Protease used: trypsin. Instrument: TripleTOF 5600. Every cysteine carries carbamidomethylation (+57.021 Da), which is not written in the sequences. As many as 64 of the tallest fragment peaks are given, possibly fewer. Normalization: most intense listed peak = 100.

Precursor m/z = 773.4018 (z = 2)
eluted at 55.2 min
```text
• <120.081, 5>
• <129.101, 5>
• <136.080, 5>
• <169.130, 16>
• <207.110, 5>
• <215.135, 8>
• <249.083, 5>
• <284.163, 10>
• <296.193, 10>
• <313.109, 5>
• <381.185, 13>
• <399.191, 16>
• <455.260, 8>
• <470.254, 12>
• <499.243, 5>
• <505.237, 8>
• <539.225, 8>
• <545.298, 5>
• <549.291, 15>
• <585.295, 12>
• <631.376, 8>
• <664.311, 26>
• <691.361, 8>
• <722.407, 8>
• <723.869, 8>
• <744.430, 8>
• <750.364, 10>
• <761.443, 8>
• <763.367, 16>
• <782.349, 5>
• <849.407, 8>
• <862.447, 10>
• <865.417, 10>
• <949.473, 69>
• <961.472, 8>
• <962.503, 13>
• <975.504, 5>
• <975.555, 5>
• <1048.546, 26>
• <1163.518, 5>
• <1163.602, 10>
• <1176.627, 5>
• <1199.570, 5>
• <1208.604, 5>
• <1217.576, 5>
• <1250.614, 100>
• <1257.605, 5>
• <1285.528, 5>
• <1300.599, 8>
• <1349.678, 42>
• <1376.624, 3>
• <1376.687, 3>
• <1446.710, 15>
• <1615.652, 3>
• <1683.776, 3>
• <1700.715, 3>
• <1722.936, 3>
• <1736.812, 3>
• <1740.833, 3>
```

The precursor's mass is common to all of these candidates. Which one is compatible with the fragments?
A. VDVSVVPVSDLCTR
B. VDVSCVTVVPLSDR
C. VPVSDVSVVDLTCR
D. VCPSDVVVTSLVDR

Candidate C: VPVSDVSVVDLTCR.

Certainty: very high
Marked peaks: 169.130: a2, 284.163: int(PVS), 296.193: b3, 399.191: int(PVSD), 549.291: y4, 664.311: y5, 723.869: y13²⁺, 763.367: y6, 862.447: y7, 949.473: y8, 1048.546: y9, 1250.614: y11, 1349.678: y12, 1446.710: y13